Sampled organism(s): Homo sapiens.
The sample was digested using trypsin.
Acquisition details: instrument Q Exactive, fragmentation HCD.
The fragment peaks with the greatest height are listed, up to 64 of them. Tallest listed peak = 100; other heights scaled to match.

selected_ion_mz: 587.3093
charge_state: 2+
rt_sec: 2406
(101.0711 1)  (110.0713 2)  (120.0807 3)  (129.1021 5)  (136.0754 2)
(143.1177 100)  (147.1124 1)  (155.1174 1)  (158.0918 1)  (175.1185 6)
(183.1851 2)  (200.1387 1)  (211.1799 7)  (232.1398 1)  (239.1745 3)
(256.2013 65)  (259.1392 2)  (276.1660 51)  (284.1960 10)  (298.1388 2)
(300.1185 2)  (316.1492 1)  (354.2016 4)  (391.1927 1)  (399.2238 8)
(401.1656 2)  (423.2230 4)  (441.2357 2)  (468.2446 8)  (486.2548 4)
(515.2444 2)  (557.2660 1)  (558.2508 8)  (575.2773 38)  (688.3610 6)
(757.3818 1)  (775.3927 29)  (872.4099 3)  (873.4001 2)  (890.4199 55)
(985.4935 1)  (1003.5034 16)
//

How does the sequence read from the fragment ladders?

Precursor m/z = 587.3093, charge = 2+, neutral mass = 1172.604 Da.

y ladder from the C-terminus, baseline water + proton = 19.018:
y1 175.1185: +156.1007 = R
y2 276.1660: +101.0475 = T
y3 391.1927: +115.0267 = D
y5 575.2773: +184.0846 = possibly P + S
y6 688.3610: +113.0837 = L/I
y7 775.3927: +87.0317 = S
y8 890.4199: +115.0272 = D
y9 1003.5034: +113.0835 = L/I
Gap from the last y ion to MH+: 170.11 = L/I with the terminal +57.02

With a proton (1.007) as the starting point, the b ladder from the N-terminus reads:
b ion 284.1960: +283.1887 = a gap of unknown composition
b ion 399.2238: +115.0278 = D
b ion 486.2548: +87.0310 = S

Reading, N- to C-terminus: [Carbamidomethyl]-LLDSL<gap 184.0846>DTR (unresolved stretches are given as masses). I and L are not distinguished.

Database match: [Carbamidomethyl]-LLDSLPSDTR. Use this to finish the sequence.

184.0846 = PS (calculated 184.085)
The peptide's calculated mass is 1172.604 Da.

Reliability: fairly high, 85%
Assigned peaks: 175.1185 is y1 +R, 276.1660 is y2 +T, 391.1927 is y3 +D, 575.2773 is y5 +PS, 688.3610 is y6 +L, 775.3927 is y7 +S, 890.4199 is y8 +D, 1003.5034 is y9 +L, 284.1960 is b2 +[Carbamidomethyl]-LL, 399.2238 is b3 +D, 486.2548 is b4 +S, 158.0918 is y1-NH3, 259.1392 is y2-NH3, 557.2660 is y5-H2O, 558.2508 is y5-NH3, 757.3818 is y7-H2O, 872.4099 is y8-H2O, 873.4001 is y8-NH3, 985.4935 is y9-H2O, 468.2446 is b4-H2O, 143.1177 is a1, 256.2013 is a2, 298.1388 is int. LDS-H2O, 300.1185 is int. PSD, 316.1492 is int. LDS, 401.1656 is int. PSDT